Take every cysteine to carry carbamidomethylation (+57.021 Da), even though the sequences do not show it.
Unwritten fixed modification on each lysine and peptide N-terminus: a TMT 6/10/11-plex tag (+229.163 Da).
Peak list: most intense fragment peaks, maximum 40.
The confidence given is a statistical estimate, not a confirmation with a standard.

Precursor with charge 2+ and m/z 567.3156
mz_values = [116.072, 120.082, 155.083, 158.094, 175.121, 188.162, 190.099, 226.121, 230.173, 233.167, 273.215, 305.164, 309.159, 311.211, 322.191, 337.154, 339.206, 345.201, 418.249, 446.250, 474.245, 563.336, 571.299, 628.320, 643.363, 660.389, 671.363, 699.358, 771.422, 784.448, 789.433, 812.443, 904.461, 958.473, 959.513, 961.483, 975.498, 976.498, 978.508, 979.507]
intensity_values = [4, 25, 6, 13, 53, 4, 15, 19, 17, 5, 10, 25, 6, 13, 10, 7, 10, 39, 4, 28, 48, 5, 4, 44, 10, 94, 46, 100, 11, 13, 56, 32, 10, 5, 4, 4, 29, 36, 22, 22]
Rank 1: DEPGAIFR
Probability: 99%
Calculated mass: 1132.6080 Da | Precursor mass error: +7.7 ppm | Bond coverage: 7 of 7 | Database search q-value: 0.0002 | Residues the ladder does not order: none
Peak labels: 699.358: b5; 660.389: y6; 789.433: y7; 175.121: y1; 474.245: b2; 671.363: a5; 628.320: b4; 345.201: b1; 812.443: b6; 446.250: a2; 305.164: y2-NH3; 120.082: imm(F); 226.121: internal PGA; 230.173: cleaved tag; 158.094: y1-NH3; 784.448: a6; 771.422: y7-H2O; 339.206: internal PGAI; 322.191: y2; 643.363: y6-NH3; 155.083: internal PG; 563.336: y5; 418.249: y3-NH3; 571.299: b3; 959.513: b7

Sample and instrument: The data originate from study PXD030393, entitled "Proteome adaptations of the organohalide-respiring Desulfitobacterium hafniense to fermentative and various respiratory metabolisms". Sample origin: Desulfitobacterium hafniense DCB-2. Experimental condition: strain: DCB-2; material: cells; extract: OFF-Gel peptide fraction; fraction: 01. Proteolysis: trypsin. Instrument: Orbitrap Fusion Lumos (fragmentation by HCD).